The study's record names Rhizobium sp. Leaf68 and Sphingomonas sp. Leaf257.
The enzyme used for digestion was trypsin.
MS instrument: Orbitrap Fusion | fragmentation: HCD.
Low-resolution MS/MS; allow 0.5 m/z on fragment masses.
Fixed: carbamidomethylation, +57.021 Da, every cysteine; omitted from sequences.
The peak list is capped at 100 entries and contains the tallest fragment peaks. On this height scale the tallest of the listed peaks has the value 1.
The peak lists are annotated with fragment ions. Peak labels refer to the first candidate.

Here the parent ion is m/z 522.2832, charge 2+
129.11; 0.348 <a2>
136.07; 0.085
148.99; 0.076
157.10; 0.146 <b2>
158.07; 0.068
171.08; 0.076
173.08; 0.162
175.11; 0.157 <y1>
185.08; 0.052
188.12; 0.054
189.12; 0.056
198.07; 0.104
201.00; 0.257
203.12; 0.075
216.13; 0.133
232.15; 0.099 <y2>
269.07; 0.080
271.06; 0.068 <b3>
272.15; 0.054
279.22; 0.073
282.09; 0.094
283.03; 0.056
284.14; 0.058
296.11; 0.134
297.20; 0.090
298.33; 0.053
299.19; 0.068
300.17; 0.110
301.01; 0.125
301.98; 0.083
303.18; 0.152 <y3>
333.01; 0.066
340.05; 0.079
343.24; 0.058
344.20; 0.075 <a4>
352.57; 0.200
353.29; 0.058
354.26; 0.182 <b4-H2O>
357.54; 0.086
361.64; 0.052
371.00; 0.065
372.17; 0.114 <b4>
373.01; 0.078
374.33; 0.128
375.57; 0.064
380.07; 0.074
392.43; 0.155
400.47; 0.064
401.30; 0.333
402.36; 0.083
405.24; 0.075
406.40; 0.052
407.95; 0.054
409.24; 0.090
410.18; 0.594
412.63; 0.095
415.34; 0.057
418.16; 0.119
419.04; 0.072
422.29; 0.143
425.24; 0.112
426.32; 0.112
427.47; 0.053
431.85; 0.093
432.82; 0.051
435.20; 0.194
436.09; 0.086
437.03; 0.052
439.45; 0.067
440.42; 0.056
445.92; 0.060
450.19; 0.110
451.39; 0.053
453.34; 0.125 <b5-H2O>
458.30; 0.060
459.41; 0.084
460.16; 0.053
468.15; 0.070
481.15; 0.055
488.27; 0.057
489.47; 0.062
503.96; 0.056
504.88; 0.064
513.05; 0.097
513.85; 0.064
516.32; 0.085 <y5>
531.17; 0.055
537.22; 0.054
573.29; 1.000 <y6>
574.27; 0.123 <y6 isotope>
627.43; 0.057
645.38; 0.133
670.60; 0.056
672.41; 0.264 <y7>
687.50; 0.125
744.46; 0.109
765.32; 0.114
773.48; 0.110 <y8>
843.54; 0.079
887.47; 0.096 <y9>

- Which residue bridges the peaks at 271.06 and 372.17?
  The separation is 101.11, consistent with threonine (T) at residue mass 101.05.

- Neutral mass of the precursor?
  The expression (m/z − 1.00728) × 2 evaluates to 1042.552 Da.

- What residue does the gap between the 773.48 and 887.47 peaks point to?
  The step is 113.99; asparagine (N) has residue mass 114.04 and matches it.

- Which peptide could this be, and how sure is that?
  {"GVNTVGNVAGR": "confident"}

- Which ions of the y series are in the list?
  y1, y2, y3, y5, y6, y7, y8 and y9.